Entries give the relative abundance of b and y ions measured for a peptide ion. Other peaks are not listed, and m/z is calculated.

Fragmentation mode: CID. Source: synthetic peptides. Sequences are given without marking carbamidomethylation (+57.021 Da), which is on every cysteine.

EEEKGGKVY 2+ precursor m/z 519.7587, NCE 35
182.081, 5000 y1
259.092, 1666 b2
281.150, 5000 y2
390.716, 5000 y7^2+
429.222, 10000 b8^2+
466.266, 1666 y4
651.382, 3333 y6
758.368, 5000 b7
780.425, 3333 y7
857.436, 3333 b8

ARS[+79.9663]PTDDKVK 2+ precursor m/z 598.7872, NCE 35
228.146, 2200 b2
246.181, 3101 y2
297.126, 4600 b5^2+
353.193, 300 y6^2+
354.639, 600 b6^2+
374.276, 4500 y3
395.144, 5498 b3
401.719, 500 y7^2+
412.153, 300 b7^2+
476.200, 10000 b8^2+
485.218, 1000 y8^2+
489.303, 9902 y4
492.197, 1400 b4
525.734, 8799 b9^2+
563.269, 3301 y9^2+
593.244, 200 b5
604.330, 400 y5
705.378, 800 y6
708.271, 7798 b6
802.430, 9302 y7
823.298, 5898 b7
951.393, 3101 b8
969.429, 1000 y8
1050.462, 1700 b9

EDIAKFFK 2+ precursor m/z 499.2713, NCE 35
147.113, 909 y1
245.077, 2615 b2
285.176, 114 y4^2+
294.181, 2046 y2
320.694, 568 y5^2+
352.684, 227 b6^2+
358.161, 909 b3
377.237, 10000 y6^2+
426.219, 454 b7^2+
429.198, 795 b4
434.750, 5908 y7^2+
441.250, 5684 y3
557.293, 454 b5
569.345, 3865 y4
640.382, 7612 y5
704.361, 682 b6
753.466, 3750 y6
851.430, 2273 b7
868.493, 568 y7

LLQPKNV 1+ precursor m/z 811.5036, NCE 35
355.234, 200 b3
360.224, 500 y3
452.287, 100 b4
457.277, 10000 y4
580.382, 400 b5
585.336, 700 y5
694.425, 2200 b6
698.420, 200 y6

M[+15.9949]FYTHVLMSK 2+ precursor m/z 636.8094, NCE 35
234.145, 2094 y2
295.111, 2094 b2
348.644, 233 b5^2+
357.702, 233 y6^2+
365.185, 2559 y3
458.174, 3953 b3
478.269, 4187 y4
489.758, 2559 y8^2+
520.241, 465 b8^2+
559.222, 930 b4
563.292, 698 y9^2+
563.757, 465 b9^2+
577.338, 2325 y5
696.281, 1628 b5
714.397, 3953 y6
795.349, 2791 b6
815.444, 8604 y7
908.433, 3721 b7
978.508, 10000 y8
1039.474, 4187 b8
1125.576, 1163 y9
1126.506, 1860 b9

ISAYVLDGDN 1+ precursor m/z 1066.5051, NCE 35
420.136, 600 y4
435.224, 300 b4
533.220, 3999 y5
534.292, 3201 b5
632.289, 2400 y6
647.376, 3799 b6
762.403, 5298 b7
795.352, 2100 y7
819.425, 1600 b8
866.389, 1600 y8
934.452, 10000 b9
953.421, 300 y9

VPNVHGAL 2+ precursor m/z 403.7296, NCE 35
132.102, 300 y1
197.128, 300 b2
260.160, 200 y3
302.664, 100 b6^2+
305.669, 200 y6^2+
311.171, 100 b3
338.182, 2200 b7^2+
354.195, 10000 y7^2+
397.219, 200 y4
547.299, 700 b5
604.320, 200 b6
610.331, 1300 y6
675.357, 600 b7
707.383, 1801 y7

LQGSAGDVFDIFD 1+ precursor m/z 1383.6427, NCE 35
514.262, 200 b6
629.289, 1200 b7
656.293, 300 y5
728.357, 1400 b8
755.361, 300 y6
870.388, 100 y7
875.426, 2100 b9
927.409, 1100 y8
990.453, 5298 b10
998.447, 700 y9
1085.479, 10000 y10
1103.537, 8101 b11
1142.500, 4099 y11
1250.605, 6899 b12
1270.559, 400 y12

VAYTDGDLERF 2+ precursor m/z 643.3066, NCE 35
322.187, 1300 y2
334.176, 900 b3
435.224, 900 b4
451.230, 1400 y3
476.722, 200 y8^2+
550.251, 2200 b5
558.254, 10000 y9^2+
560.767, 5498 b10^2+
564.314, 1100 y4
593.772, 600 y10^2+
607.272, 200 b6
679.341, 700 y5
722.299, 600 b7
736.362, 3501 y6
835.383, 500 b8
851.389, 3601 y7
952.437, 4199 y8
964.426, 900 b9
1115.500, 2700 y9
1120.527, 300 b10
1186.537, 300 y10

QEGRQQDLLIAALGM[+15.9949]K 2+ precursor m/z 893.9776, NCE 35
294.148, 385 y2
351.170, 2307 y3
416.752, 385 y8^2+
464.254, 1923 y4
471.231, 2307 b4
473.294, 769 y9^2+
534.775, 1154 b9^2+
535.291, 2693 y5
591.317, 769 b10^2+
594.836, 769 y11^2+
599.290, 769 b5
606.328, 5771 y6
626.836, 1923 b11^2+
658.866, 1154 y12^2+
662.354, 2307 b12^2+
718.896, 1154 b13^2+
719.412, 3076 y7
727.348, 1154 b6
736.916, 769 y13^2+
747.407, 2307 b14^2+
765.427, 9229 y14^2+
820.925, 2307 b15^2+
829.948, 5771 y15^2+
832.496, 3845 y8
842.375, 10000 b7
945.580, 7690 y9
955.459, 1923 b8
1060.607, 769 y10
1068.543, 2693 b9
1181.627, 6152 b10
1252.664, 3845 b11
1316.724, 769 y12
1323.702, 3462 b12
1436.786, 3462 b13
1493.807, 1538 b14
1640.842, 769 b15